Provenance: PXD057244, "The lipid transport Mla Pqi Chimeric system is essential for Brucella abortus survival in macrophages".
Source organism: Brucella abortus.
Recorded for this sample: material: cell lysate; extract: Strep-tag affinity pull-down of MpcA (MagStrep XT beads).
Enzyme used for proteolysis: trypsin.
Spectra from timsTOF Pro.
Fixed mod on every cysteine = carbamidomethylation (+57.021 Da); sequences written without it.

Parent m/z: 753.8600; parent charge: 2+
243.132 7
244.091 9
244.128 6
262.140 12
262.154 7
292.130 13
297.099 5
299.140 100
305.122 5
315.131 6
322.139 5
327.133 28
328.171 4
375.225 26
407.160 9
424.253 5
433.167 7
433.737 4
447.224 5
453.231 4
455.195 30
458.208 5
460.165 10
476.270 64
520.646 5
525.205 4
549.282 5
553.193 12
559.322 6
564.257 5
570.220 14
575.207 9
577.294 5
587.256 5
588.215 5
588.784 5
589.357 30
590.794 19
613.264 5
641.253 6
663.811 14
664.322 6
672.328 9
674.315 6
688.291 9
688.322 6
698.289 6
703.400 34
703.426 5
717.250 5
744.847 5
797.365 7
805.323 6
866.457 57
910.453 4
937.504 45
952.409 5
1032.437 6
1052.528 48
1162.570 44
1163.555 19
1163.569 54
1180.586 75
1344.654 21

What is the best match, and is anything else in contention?
YYQDAYNITIDK
Estimated confidence: 0.99

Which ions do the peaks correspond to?
299.140: a2
1180.586: y10
476.270: y4
866.457: y7
1163.569: y10-H2O 13C
1052.528: y9
937.504: y8
1162.570: y10-H2O
703.400: y6
589.357: y5
455.195: b3
327.133: b2
375.225: y3
590.794: y10^2+
1163.555: y10-NH3
570.220: b4
663.811: y11-NH3^2+
292.130: internal-YQ
262.140: y2
553.193: b4-NH3
407.160: internal-YQD
244.091: internal-QD
672.328: y11^2+
315.131: internal-QDA
641.253: b5
244.128: y2-H2O
613.264: a5
744.847: prec-H2O^2+
433.737: y7^2+

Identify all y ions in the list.
y2, y3, y4, y5, y6, y7, y8, y9, y10 and y11.

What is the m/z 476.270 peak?
Identity of m/z 476.270: y4 - the last 4 residues (TIDK), charge 1+.

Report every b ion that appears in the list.
b2, b3, b4 and b5.

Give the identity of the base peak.
Identity of m/z 299.140: a2 - the first 2 residues (YY), charge 1+, minus CO.